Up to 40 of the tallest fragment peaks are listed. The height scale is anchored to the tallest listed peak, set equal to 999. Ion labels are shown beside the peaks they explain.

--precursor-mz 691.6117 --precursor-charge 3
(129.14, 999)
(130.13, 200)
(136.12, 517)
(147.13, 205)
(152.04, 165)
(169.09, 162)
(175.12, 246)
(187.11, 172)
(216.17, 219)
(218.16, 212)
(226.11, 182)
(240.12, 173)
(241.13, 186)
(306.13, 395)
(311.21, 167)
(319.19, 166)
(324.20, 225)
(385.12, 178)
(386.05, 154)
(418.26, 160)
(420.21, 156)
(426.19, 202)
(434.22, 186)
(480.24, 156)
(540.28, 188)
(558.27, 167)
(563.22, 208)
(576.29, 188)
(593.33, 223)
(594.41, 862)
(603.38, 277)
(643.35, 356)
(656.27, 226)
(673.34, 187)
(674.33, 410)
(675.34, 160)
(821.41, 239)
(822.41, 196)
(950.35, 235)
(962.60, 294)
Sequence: none found
Precursor neutral mass: 2071.813 Da

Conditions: This sample is of Mus musculus origin. Run on Orbitrap Fusion Lumos. The fragment scans are low resolution (about ±0.5 m/z).